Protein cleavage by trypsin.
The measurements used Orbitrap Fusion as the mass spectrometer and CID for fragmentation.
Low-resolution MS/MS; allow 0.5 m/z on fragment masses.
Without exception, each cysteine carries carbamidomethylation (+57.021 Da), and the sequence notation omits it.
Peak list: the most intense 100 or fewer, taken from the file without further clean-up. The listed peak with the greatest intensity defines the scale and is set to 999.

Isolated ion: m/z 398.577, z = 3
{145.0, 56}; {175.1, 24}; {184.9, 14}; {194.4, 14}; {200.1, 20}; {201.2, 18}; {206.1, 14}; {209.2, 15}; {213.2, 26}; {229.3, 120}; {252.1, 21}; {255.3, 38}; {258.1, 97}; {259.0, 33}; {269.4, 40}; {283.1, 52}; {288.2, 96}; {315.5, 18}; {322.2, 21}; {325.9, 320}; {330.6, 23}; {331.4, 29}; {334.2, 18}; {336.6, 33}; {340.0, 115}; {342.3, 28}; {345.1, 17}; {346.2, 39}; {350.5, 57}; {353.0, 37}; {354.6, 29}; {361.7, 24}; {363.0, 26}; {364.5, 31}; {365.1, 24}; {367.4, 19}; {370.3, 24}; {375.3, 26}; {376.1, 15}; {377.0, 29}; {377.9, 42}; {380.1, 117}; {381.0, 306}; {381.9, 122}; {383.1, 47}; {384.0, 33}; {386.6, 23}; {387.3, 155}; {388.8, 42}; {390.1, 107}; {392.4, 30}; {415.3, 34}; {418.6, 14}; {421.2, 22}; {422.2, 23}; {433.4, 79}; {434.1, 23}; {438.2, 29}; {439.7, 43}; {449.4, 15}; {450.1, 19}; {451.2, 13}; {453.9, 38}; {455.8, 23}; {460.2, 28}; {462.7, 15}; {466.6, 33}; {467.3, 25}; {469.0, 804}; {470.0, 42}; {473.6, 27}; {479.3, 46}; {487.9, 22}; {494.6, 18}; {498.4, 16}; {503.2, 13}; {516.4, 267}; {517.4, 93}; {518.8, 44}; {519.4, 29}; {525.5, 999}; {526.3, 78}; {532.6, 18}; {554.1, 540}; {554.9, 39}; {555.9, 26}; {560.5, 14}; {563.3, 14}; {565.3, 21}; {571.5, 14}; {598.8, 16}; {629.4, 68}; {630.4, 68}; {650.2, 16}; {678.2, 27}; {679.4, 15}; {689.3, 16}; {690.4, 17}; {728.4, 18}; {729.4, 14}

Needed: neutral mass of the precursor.
1192.709 Da, found by subtracting 1.00728 from the m/z and multiplying the difference by 3.

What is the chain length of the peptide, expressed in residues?
11 residues in total.

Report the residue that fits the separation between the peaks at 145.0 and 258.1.
The distance between the peaks is 113.1, which fits the residue mass of leucine or isoleucine (L/I), 113.1.

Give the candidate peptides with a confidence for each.
SGLAHVIEVLR
Conf.: 0.99

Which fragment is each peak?
b(2) 145.0, y(1) 175.1, b(3) 258.1, y(2) 288.2, b(7)++ 340.0, y(3) 387.3, y(8)++ 469.0, y(4) or y(9)-H2O++ 516.4, y(9)++ 525.5, y(10)++ 554.1, b(6) 565.3, y(5) 629.4

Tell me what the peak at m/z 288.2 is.
m/z 288.2 represents y(2), namely the last 2 residues (LR), charge 1+.